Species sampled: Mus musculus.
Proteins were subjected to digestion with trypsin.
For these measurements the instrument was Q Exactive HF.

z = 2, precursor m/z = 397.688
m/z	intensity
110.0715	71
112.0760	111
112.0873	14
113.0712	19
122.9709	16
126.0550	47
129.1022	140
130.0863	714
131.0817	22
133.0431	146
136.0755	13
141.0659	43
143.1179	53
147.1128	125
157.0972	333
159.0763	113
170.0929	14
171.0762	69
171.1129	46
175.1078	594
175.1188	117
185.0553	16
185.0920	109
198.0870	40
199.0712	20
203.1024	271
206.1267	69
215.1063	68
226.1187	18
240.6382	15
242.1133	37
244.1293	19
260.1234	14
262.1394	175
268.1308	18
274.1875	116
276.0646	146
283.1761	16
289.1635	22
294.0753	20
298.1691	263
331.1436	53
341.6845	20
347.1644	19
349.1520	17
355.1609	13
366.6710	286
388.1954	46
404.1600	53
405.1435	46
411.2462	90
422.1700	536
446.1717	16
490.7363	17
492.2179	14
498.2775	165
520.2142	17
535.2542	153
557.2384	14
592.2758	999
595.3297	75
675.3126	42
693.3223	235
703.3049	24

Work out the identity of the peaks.
- 147.1128: y1
- 262.1394: y2
- 422.1700: y3
- 535.2542: y4
- 268.1308: y4²⁺
- 592.2758: y5
- 693.3223: y6
- 347.1644: y6²⁺
- 203.1024: b2
- 260.1234: b3
- 129.1022: y1-H2O
- 130.0863: y1-NH3
- 244.1293: y2-H2O
- 404.1600: y3-H2O
- 405.1435: y3-NH3
- 675.3126: y6-H2O
- 185.0920: b2-H2O
- 242.1133: b3-H2O
- 175.1078: a2
- 131.0817: TG-CO internal
- 141.0659: TG-H2O internal
- 143.1179: GI-CO internal
- 159.0763: TG internal
- 171.1129: GI internal
- 276.0646: C(+57.02)D internal
- 331.1436: GIC(+57.02) internal
- 446.1717: GIC(+57.02)D internal
- 133.0431: immonium C(cam)

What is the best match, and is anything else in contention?
TTGIC(+57.02)DK [99%]

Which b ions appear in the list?
b2 and b3.